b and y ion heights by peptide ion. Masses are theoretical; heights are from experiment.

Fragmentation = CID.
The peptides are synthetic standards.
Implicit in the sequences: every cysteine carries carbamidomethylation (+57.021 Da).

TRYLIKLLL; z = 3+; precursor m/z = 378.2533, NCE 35
Ion at 132.102, int. 9 y1
Ion at 211.113, int. 22 b3^2
Ion at 245.186, int. 2 y2
Ion at 258.156, int. 2 b2
Ion at 267.655, int. 4 b4^2
Ion at 300.228, int. 13 y5^2
Ion at 324.197, int. 10 b5^2
Ion at 358.270, int. 1 y3
Ion at 388.245, int. 1 b6^2
Ion at 421.219, int. 4 b3
Ion at 438.302, int. 1 y7^2
Ion at 444.787, int. 7 b7^2
Ion at 486.365, int. 19 y4
Ion at 501.329, int. 100 b8^2
Ion at 516.352, int. 1 y8^2
Ion at 534.303, int. 12 b4
Ion at 599.449, int. 12 y5
Ion at 647.388, int. 12 b5
Ion at 775.482, int. 1 b6
Ion at 875.596, int. 1 y7
Ion at 888.567, int. 1 b7

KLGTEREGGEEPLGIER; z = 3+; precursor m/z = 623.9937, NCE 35
Ion at 175.119, int. 1 y1
Ion at 200.631, int. 1 b4^2
Ion at 209.126, int. 1 y3^2
Ion at 237.637, int. 1 y4^2
Ion at 242.186, int. 1 b2
Ion at 265.153, int. 1 b5^2
Ion at 294.179, int. 1 y5^2
Ion at 299.208, int. 1 b3
Ion at 304.162, int. 1 y2
Ion at 342.706, int. 4 y6^2
Ion at 400.255, int. 1 b4
Ion at 407.227, int. 1 y7^2
Ion at 407.725, int. 1 b7^2
Ion at 417.246, int. 1 y3
Ion at 436.235, int. 1 b8^2
Ion at 474.267, int. 5 y4
Ion at 500.259, int. 1 y9^2
Ion at 528.770, int. 1 y10^2
Ion at 529.267, int. 4 b10^2
Ion at 529.298, int. 4 b5
Ion at 587.351, int. 2 y5
Ion at 593.789, int. 11 b11^2
Ion at 642.315, int. 1 b12^2
Ion at 671.341, int. 4 y12^2
Ion at 684.404, int. 17 y6
Ion at 685.399, int. 6 b6
Ion at 698.857, int. 2 b13^2
Ion at 727.368, int. 1 b14^2
Ion at 735.863, int. 3 y13^2
Ion at 783.910, int. 2 b15^2
Ion at 786.387, int. 4 y14^2
Ion at 813.446, int. 4 y7
Ion at 814.897, int. 100 y15^2
Ion at 848.431, int. 4 b16^2
Ion at 871.439, int. 100 y16^2
Ion at 871.463, int. 100 b8
Ion at 928.485, int. 1 b9
Ion at 942.489, int. 1 y8
Ion at 999.511, int. 1 y9
Ion at 1056.532, int. 1 y10
Ion at 1057.527, int. 1 b10
Ion at 1185.575, int. 1 y11
Ion at 1186.570, int. 2 b11
Ion at 1341.676, int. 1 y12
Ion at 1453.728, int. 1 b14
Ion at 1571.766, int. 1 y14

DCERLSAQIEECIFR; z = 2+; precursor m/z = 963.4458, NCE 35
Ion at 276.065, int. 1 b2
Ion at 322.187, int. 1 y2
Ion at 405.107, int. 1 b3
Ion at 435.271, int. 1 y3
Ion at 480.714, int. 1 b8^2
Ion at 537.256, int. 1 b9^2
Ion at 547.769, int. 1 y8^2
Ion at 561.209, int. 2 b4
Ion at 583.287, int. 1 y9^2
Ion at 595.302, int. 7 y4
Ion at 626.803, int. 1 y10^2
Ion at 666.298, int. 1 b11^2
Ion at 674.293, int. 1 b5
Ion at 683.345, int. 1 y11^2
Ion at 724.345, int. 8 y5
Ion at 746.314, int. 1 b12^2
Ion at 761.325, int. 9 b6
Ion at 761.396, int. 9 y12^2
Ion at 802.856, int. 1 b13^2
Ion at 825.917, int. 2 y13^2
Ion at 832.362, int. 2 b7
Ion at 853.387, int. 4 y6
Ion at 876.390, int. 1 b14^2
Ion at 905.932, int. 100 y14^2
Ion at 966.471, int. 1 y7
Ion at 1073.504, int. 3 b9
Ion at 1094.530, int. 3 y8
Ion at 1165.567, int. 4 y9
Ion at 1202.547, int. 6 b10
Ion at 1252.599, int. 8 y10
Ion at 1331.590, int. 5 b11
Ion at 1365.683, int. 6 y11
Ion at 1491.620, int. 1 b12
Ion at 1521.784, int. 1 y12
Ion at 1604.704, int. 1 b13
Ion at 1751.773, int. 2 b14

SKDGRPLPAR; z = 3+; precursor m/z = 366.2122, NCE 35
Ion at 166.084, int. 1 b3^2
Ion at 175.119, int. 15 y1
Ion at 194.595, int. 1 b4^2
Ion at 216.134, int. 10 b2
Ion at 246.156, int. 1 y2
Ion at 272.646, int. 10 b5^2
Ion at 277.176, int. 3 y5^2
Ion at 331.161, int. 19 b3
Ion at 343.209, int. 11 y3
Ion at 377.714, int. 2 b7^2
Ion at 383.738, int. 61 y7^2
Ion at 388.183, int. 7 b4
Ion at 426.240, int. 7 b8^2
Ion at 441.251, int. 100 y8^2
Ion at 456.293, int. 7 y4
Ion at 505.299, int. 7 y9^2
Ion at 544.284, int. 3 b5
Ion at 553.346, int. 9 y5
Ion at 641.337, int. 1 b6
Ion at 709.447, int. 1 y6
Ion at 754.421, int. 1 b7
Ion at 766.468, int. 1 y7
Ion at 1009.590, int. 1 y9

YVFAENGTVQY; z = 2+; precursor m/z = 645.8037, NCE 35
Ion at 182.081, int. 9 y1
Ion at 263.139, int. 13 b2
Ion at 310.140, int. 33 y2
Ion at 409.208, int. 11 y3
Ion at 410.207, int. 28 b3
Ion at 481.245, int. 18 b4
Ion at 510.256, int. 20 y4
Ion at 567.277, int. 20 y5
Ion at 610.287, int. 100 b5
Ion at 681.320, int. 67 y6
Ion at 724.330, int. 19 b6
Ion at 781.352, int. 8 b7
Ion at 810.363, int. 11 y7
Ion at 881.400, int. 17 y8
Ion at 882.399, int. 29 b8
Ion at 981.468, int. 55 b9
Ion at 1028.468, int. 3 y9
Ion at 1109.526, int. 89 b10
Ion at 1127.537, int. 2 y10

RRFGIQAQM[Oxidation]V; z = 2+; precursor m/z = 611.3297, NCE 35
Ion at 265.122, int. 16 y2
Ion at 313.210, int. 14 b2
Ion at 315.695, int. 1 b5^2
Ion at 379.725, int. 12 b6^2
Ion at 393.180, int. 25 y3
Ion at 415.243, int. 18 b7^2
Ion at 460.278, int. 7 b3
Ion at 464.217, int. 11 y4
Ion at 479.272, int. 45 b8^2
Ion at 517.299, int. 5 b4
Ion at 533.279, int. 10 y9^2
Ion at 552.790, int. 100 b9^2
Ion at 592.276, int. 17 y5
Ion at 630.383, int. 6 b5
Ion at 705.360, int. 1 y6
Ion at 758.442, int. 7 b6
Ion at 762.381, int. 3 y7
Ion at 829.479, int. 8 b7
Ion at 909.450, int. 9 y8
Ion at 957.538, int. 3 b8
Ion at 1065.551, int. 3 y9

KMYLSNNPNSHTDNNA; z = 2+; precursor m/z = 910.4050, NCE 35
Ion at 260.143, int. 1 b2
Ion at 318.141, int. 2 y3
Ion at 423.206, int. 5 b3
Ion at 433.168, int. 2 y4
Ion at 485.205, int. 1 y9^2
Ion at 531.755, int. 1 b9^2
Ion at 534.215, int. 5 y5
Ion at 536.290, int. 17 b4
Ion at 542.226, int. 1 y10^2
Ion at 575.271, int. 2 b10^2
Ion at 599.248, int. 1 y11^2
Ion at 623.322, int. 7 b5
Ion at 643.801, int. 4 b11^2
Ion at 671.274, int. 21 y6
Ion at 694.325, int. 8 b12^2
Ion at 699.306, int. 1 y13^2
Ion at 737.365, int. 13 b6
Ion at 751.838, int. 44 b13^2
Ion at 758.306, int. 17 y7
Ion at 780.837, int. 7 y14^2
Ion at 808.860, int. 43 b14^2
Ion at 846.358, int. 12 y15^2
Ion at 851.408, int. 43 b7
Ion at 865.881, int. 100 b15^2
Ion at 872.349, int. 9 y8
Ion at 948.461, int. 4 b8
Ion at 969.402, int. 68 y9
Ion at 1062.504, int. 14 b9
Ion at 1083.445, int. 21 y10
Ion at 1149.536, int. 16 b10
Ion at 1197.488, int. 14 y11
Ion at 1284.520, int. 36 y12
Ion at 1286.595, int. 30 b11
Ion at 1387.642, int. 10 b12
Ion at 1397.604, int. 16 y13
Ion at 1502.669, int. 11 b13
Ion at 1560.667, int. 9 y14
Ion at 1616.712, int. 1 b14
Ion at 1691.708, int. 4 y15

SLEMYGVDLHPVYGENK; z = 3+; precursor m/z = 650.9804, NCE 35
Ion at 201.123, int. 5 b2
Ion at 224.114, int. 1 y4^2
Ion at 261.156, int. 2 y2
Ion at 305.645, int. 1 y5^2
Ion at 330.166, int. 8 b3
Ion at 355.179, int. 1 y6^2
Ion at 403.706, int. 2 y7^2
Ion at 447.220, int. 1 y4
Ion at 461.206, int. 6 b4
Ion at 472.235, int. 4 y8^2
Ion at 528.777, int. 7 y9^2
Ion at 573.268, int. 2 b10^2
Ion at 586.291, int. 25 y10^2
Ion at 610.283, int. 1 y5
Ion at 624.270, int. 11 b5
Ion at 635.825, int. 4 y11^2
Ion at 664.336, int. 51 y12^2
Ion at 671.329, int. 1 b12^2
Ion at 681.291, int. 1 b6
Ion at 709.352, int. 1 y6
Ion at 745.867, int. 50 y13^2
Ion at 780.360, int. 3 b7
Ion at 781.371, int. 1 b14^2
Ion at 806.404, int. 5 y7
Ion at 811.388, int. 46 y14^2
Ion at 875.909, int. 100 y15^2
Ion at 895.387, int. 2 b8
Ion at 943.463, int. 1 y8
Ion at 1008.471, int. 1 b9
Ion at 1056.547, int. 1 y9
Ion at 1145.530, int. 1 b10
Ion at 1171.574, int. 1 y10
Ion at 1327.664, int. 1 y12
Ion at 1490.727, int. 1 y13
Ion at 1504.714, int. 1 b13

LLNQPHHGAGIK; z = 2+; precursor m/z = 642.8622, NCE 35
Ion at 227.175, int. 1 b2
Ion at 260.197, int. 2 y2
Ion at 317.218, int. 1 y3
Ion at 341.218, int. 1 b3
Ion at 352.198, int. 8 b6^2
Ion at 360.201, int. 1 y7^2
Ion at 388.255, int. 1 y4
Ion at 408.727, int. 1 y8^2
Ion at 445.277, int. 1 y5
Ion at 449.238, int. 1 b8^2
Ion at 469.277, int. 16 b4
Ion at 513.267, int. 1 b10^2
Ion at 529.778, int. 3 y10^2
Ion at 566.330, int. 4 b5
Ion at 569.809, int. 4 b11^2
Ion at 582.336, int. 46 y6
Ion at 586.320, int. 2 y11^2
Ion at 703.389, int. 100 b6
Ion at 719.395, int. 1 y7
Ion at 816.448, int. 89 y8
Ion at 840.448, int. 1 b7
Ion at 897.469, int. 1 b8
Ion at 944.506, int. 1 y9
Ion at 1025.528, int. 5 b10
Ion at 1058.549, int. 5 y10
Ion at 1138.612, int. 10 b11
Ion at 1171.633, int. 1 y11